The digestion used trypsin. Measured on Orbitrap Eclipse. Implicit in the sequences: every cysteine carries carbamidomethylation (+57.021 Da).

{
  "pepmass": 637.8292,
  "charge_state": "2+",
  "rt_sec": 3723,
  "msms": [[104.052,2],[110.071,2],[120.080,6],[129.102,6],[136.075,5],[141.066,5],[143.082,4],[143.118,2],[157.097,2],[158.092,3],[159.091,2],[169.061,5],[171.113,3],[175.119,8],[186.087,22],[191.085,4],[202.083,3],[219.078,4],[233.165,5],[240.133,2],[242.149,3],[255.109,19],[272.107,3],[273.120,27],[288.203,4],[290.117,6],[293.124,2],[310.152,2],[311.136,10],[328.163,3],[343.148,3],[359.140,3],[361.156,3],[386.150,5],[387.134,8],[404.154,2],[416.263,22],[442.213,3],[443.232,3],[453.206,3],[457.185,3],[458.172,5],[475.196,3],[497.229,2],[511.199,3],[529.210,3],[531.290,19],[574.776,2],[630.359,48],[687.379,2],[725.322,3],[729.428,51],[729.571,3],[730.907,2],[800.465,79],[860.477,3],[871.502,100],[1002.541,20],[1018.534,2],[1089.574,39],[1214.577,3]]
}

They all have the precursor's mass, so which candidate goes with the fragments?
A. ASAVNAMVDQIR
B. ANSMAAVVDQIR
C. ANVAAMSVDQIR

Choice B (ANSMAAVVDQIR). b and y ions that find a matching peak: 6 for A, 13 for B and 7 for C.

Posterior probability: 0.99
Interpreted peaks: {"175.119": "y1", "288.203": "y2", "416.263": "y3", "531.290": "y4", "630.359": "y5", "729.428": "y6", "800.465": "y7", "871.502": "y8", "1002.541": "y9", "1089.574": "y10", "186.087": "b2", "273.120": "b3", "475.196": "b5", "169.061": "b2-NH3", "255.109": "b3-H2O", "386.150": "b4-H2O", "387.134": "b4-NH3", "457.185": "b5-H2O", "458.172": "b5-NH3", "529.210": "b6-NH3", "158.092": "a2", "143.082": "int. AA", "143.118": "int. AV-CO", "171.113": "int. AV", "191.085": "int. SM-CO", "202.083": "int. NS", "219.078": "int. SM", "242.149": "int. QI", "272.107": "int. SMA-H2O", "290.117": "int. SMA", "361.156": "int. SMAA", "104.052": "imm(M)"}